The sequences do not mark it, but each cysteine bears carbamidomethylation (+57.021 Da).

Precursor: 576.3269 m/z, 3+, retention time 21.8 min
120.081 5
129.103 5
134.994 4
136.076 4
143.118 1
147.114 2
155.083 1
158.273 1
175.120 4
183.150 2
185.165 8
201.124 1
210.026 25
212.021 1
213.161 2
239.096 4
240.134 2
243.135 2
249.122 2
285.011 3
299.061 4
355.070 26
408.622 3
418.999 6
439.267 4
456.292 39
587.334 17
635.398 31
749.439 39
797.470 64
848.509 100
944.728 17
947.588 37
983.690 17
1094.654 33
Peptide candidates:
1. VLSGEFFVVNPHLLR - 99%
Modified residues: none | Intensity explained: 50% | Bonds covered: 7 of 14 | Protein: Ribonucleoside-diphosphate reductase (BN1205_013310, B9PYC5) | Protein positions: 688-702 | Organism: Toxoplasma gondii | Order taken from the database: V1-L2, S3-F6, P11-L14
Ion assignments:
120.081 5 imm F
129.103 5 ?
134.994 4 ?
136.076 4 ?
143.118 1 ?
147.114 2 ?
155.083 1 ?
158.273 1 ?
175.120 4 y1
183.150 2 ?
185.165 8 a2
201.124 1 internal LS
210.026 25 ?
212.021 1 ?
213.161 2 b2
239.096 4 ?
240.134 2 ?
243.135 2 ?
249.122 2 ?
285.011 3 ?
299.061 4 ?
355.070 26 ?
408.622 3 ?
418.999 6 ?
439.267 4 ?
456.292 39 ?
587.334 17 ?
635.398 31 y5
749.439 39 y6
797.470 64 ?
848.509 100 y7
944.728 17 ?
947.588 37 y8
983.690 17 ?
1094.654 33 y9

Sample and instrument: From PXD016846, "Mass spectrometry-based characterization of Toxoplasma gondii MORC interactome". The study's record names Toxoplasma gondii RH and Toxoplasma gondii PRU. Recorded for this sample: genotype: HA-Flag-tagged MORC, ku80 knockout; material: parasite cell extract, affinity purified eluate gel band; treatment: anti-FLAG pull-down of MORC. enzyme=trypsin.